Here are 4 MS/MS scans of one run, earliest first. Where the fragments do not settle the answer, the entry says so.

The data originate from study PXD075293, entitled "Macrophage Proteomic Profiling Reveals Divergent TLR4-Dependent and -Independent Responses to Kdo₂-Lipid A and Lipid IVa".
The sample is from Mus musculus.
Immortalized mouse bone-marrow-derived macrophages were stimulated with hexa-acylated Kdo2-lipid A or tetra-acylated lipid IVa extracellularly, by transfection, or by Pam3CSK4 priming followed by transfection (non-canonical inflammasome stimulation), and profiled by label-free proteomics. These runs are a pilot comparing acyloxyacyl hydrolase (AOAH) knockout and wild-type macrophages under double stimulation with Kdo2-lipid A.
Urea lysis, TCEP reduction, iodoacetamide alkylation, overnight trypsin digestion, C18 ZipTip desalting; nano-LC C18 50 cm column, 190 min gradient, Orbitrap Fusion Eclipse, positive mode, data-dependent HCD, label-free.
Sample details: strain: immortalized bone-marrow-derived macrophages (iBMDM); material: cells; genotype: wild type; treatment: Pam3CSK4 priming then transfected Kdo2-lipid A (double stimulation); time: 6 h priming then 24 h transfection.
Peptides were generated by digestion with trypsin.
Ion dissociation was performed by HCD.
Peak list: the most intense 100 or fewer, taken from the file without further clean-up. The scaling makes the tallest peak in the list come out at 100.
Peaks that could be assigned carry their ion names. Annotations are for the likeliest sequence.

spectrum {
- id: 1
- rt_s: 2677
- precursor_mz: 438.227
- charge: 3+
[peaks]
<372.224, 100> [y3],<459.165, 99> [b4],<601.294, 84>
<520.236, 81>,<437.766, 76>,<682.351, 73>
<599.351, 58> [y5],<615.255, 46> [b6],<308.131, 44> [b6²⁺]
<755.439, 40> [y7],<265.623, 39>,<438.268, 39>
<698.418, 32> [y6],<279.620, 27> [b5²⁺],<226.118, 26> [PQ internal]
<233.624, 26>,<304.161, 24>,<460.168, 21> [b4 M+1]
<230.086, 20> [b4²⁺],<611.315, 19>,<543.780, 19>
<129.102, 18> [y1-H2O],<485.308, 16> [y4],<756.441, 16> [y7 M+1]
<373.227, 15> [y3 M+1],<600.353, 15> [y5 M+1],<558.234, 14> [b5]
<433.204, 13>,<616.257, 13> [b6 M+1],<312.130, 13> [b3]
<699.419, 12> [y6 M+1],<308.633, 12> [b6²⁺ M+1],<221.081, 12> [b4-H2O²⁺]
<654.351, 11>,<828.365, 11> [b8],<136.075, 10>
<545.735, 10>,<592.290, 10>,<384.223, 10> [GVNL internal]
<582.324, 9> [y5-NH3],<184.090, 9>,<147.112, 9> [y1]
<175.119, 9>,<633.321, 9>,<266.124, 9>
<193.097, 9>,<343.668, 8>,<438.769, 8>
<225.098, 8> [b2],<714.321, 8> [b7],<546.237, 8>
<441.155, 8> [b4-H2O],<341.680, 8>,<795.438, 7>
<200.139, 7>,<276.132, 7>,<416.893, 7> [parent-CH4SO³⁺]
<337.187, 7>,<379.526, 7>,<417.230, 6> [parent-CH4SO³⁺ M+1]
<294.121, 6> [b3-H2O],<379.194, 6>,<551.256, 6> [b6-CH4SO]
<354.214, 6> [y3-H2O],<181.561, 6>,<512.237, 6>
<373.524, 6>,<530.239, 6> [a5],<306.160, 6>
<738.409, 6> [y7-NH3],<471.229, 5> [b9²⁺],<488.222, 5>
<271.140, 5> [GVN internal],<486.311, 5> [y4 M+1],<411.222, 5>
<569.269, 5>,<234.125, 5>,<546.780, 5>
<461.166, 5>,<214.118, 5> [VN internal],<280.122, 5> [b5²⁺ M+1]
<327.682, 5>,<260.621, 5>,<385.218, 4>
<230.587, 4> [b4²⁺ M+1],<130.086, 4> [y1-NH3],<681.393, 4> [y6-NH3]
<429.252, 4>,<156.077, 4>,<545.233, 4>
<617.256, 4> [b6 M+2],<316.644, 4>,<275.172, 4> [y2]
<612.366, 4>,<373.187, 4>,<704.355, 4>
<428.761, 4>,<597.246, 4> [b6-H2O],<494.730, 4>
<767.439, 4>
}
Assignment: HSSM[+15.9949]VGVNLPQK (confidence 0.99)
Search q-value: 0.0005
Stretches of unproven order: H1-S2

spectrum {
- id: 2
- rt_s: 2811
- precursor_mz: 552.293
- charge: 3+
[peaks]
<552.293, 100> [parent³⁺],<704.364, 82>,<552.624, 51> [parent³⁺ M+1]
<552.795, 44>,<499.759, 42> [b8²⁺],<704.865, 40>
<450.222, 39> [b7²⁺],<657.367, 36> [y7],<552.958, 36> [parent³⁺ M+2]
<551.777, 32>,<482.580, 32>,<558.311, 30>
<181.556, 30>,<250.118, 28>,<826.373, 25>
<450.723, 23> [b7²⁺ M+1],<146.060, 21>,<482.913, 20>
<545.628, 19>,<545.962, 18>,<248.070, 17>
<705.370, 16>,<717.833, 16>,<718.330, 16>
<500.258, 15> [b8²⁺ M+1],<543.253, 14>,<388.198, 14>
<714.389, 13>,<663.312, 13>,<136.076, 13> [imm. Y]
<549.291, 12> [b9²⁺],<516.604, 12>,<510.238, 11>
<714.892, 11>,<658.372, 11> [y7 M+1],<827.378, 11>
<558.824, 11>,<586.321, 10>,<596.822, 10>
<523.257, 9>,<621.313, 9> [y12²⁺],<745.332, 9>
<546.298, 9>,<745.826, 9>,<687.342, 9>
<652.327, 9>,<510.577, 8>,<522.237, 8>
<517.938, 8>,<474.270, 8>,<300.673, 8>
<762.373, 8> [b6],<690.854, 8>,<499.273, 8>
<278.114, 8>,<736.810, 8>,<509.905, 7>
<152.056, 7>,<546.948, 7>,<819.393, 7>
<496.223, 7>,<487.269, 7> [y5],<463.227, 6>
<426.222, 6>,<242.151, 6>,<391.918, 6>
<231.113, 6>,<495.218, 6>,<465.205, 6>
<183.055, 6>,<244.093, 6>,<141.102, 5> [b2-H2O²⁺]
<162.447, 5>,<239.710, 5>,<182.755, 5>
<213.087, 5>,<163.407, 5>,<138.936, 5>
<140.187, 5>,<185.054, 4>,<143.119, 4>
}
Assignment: K[+57.0215]LDYGQHVVAGTPGR (confidence 0.20); alternatively KLD[+57.0215]YGQHVVAGTPGR (confidence 0.05); alternatively something unlisted (confidence 0.75)
Same sequence; the site is what is uncertain.

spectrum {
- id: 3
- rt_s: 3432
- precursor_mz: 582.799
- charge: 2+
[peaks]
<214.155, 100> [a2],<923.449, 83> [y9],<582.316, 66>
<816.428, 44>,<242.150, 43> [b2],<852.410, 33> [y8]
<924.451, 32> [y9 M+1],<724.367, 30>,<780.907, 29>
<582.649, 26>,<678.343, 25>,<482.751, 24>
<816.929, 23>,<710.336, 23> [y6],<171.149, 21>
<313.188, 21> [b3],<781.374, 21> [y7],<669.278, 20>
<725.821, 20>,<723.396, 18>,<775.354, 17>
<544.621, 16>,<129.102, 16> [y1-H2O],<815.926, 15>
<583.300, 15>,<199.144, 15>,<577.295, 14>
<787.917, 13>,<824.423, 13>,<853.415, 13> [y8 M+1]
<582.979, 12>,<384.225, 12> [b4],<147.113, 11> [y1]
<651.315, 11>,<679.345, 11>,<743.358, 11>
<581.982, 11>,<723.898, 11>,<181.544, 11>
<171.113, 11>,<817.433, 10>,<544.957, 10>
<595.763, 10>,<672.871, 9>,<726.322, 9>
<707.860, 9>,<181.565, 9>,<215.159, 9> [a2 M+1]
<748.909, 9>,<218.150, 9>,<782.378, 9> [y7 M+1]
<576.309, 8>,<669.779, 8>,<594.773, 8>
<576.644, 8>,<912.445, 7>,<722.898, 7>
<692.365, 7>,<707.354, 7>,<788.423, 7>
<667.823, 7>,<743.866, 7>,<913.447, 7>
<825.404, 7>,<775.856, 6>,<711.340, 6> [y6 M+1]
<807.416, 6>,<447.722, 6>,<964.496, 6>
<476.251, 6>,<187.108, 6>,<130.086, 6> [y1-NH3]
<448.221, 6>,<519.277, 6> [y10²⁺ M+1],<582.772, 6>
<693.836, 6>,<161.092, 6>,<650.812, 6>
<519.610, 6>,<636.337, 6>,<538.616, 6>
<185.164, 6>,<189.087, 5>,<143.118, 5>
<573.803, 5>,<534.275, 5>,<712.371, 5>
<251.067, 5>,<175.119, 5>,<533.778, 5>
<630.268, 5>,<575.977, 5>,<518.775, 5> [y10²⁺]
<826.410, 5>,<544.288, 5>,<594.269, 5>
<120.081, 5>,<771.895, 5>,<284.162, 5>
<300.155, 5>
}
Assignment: [+57.0215]-ALAAAGYDVEK (confidence 0.80); alternatively something unlisted (confidence 0.20)

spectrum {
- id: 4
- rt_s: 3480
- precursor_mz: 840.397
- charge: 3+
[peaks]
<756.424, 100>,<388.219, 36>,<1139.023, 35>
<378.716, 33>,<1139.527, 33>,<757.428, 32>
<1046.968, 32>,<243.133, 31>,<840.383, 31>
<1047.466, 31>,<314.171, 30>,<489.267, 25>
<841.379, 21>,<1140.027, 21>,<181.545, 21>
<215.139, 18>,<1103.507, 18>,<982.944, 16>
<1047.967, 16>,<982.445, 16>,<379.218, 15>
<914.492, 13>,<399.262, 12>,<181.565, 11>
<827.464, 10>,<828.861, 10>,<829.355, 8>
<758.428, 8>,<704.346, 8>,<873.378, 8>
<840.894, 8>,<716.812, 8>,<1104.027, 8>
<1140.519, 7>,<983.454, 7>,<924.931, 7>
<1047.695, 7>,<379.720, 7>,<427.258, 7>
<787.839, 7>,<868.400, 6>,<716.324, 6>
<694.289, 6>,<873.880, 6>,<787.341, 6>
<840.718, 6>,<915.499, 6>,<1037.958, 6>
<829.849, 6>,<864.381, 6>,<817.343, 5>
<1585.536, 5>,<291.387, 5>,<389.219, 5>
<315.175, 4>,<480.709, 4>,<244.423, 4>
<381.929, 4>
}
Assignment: not identified